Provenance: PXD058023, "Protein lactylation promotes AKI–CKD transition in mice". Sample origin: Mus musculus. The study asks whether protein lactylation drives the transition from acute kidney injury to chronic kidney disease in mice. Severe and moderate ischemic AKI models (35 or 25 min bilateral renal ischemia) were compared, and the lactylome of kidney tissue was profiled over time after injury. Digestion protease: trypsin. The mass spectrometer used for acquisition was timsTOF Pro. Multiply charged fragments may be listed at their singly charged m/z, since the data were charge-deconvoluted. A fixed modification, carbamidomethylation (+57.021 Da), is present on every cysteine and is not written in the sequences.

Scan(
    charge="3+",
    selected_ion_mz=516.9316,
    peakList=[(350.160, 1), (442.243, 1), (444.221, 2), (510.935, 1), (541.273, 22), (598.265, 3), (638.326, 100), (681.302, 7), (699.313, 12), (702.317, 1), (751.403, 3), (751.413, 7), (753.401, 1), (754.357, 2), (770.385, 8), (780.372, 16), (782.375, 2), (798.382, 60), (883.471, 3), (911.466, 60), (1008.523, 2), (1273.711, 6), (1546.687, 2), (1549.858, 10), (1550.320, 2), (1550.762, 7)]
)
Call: DHMK[hydroxyisobutyryl]TVLPPDGPR
Probability: 90%
Formula: C67H109N19O21S
Error: -2.3 ppm
Share of listed intensity explained: 89%
Bonds covered: 6 of 12
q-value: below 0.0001
Observed mass: 1547.773 Da
Fragment annotation: 350.16 (b5++), 444.22 (y4), 541.27 (y5), 598.27 (b4), 638.33 (y6), 681.30 (b5-H2O), 699.31 (b5), 751.41 (y7), 770.39 (a6), 780.37 (b6-H2O), 798.38 (b6), 883.47 (a7), 911.47 (b7), 1008.52 (b8)